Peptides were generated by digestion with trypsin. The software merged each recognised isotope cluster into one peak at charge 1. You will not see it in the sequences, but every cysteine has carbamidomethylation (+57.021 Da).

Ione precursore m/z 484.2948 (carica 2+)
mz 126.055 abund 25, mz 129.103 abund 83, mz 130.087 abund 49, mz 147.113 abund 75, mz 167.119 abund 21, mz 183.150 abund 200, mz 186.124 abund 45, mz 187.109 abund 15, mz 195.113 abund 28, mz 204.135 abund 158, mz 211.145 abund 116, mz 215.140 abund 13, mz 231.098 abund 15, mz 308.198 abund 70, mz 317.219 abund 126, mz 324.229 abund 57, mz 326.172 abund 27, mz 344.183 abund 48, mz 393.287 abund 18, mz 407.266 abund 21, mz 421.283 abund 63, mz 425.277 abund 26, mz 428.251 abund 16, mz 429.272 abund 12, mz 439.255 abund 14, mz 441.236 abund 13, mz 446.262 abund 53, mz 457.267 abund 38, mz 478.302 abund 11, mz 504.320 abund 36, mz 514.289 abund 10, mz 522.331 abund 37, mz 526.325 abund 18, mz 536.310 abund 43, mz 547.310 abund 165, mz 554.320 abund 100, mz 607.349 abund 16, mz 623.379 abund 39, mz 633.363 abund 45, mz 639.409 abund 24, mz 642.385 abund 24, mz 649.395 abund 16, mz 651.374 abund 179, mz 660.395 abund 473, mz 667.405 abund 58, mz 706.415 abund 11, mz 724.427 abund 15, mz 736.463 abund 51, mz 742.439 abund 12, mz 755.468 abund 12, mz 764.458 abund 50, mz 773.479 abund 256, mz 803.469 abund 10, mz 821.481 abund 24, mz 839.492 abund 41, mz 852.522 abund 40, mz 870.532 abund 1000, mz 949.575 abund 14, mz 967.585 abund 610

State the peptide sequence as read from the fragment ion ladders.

Since the precursor at m/z 484.2948 has charge 2+, its neutral mass is 966.575 Da.

y ions in order from the C-terminus, measured from water plus a proton (19.018):
y1 147.113: +128.095 = K
y2 204.135: +57.022 = G
y3 317.219: +113.084 = L/I
y4 446.262: +129.043 = E
y5 547.310: +101.048 = T
y6 660.395: +113.085 = L/I
y7 773.479: +113.084 = L/I
y8 870.532: +97.053 = P
Between the last y ion and the whole peptide (MH+): 97.05 = P

The b-ion series, read from the N-terminus, with a start of 1.007 (one proton):
b2 195.113: +194.106 = possibly P + P
b3 308.198: +113.085 = L/I
b4 421.283: +113.085 = L/I
b5 522.331: +101.048 = T
b6 651.374: +129.043 = E
b7 764.458: +113.084 = L/I
b8 821.481: +57.023 = G
Mass difference, last b ion to MH+ minus H2O: 128.09 = K

Calculated mass 966.575 Da; matched peptide PPILTELGK. Note that the steps do not separate L from I.

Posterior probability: 99%
Peak assignments: y1-H2O at 129.103, y1-NH3 at 130.087, y1 at 147.113, a2 at 167.119, internal PI-CO at 183.150, y2-H2O at 186.124, y2-NH3 at 187.109, b2 at 195.113, y2 at 204.135, internal PI at 211.145, internal LT at 215.140, internal TE at 231.098, b3 at 308.198, y3 at 317.219, internal PIL at 324.229, internal LTE-H2O at 326.172, internal LTE at 344.183, a4 at 393.287, b4 at 421.283, internal PILT at 425.277, y4-H2O at 428.251, y4 at 446.262, internal ILTE at 457.267, b5-H2O at 504.320, b5 at 522.331, y5 at 547.310, internal PILTE at 554.320, a6 at 623.379, b6-H2O at 633.363, y6-H2O at 642.385, b6 at 651.374, y6 at 660.395, internal PILTEL at 667.405, a7 at 736.463, y7-H2O at 755.468, b7 at 764.458, y7 at 773.479, b8-H2O at 803.469, b8 at 821.481, y8-H2O at 852.522, y8 at 870.532, p at 967.585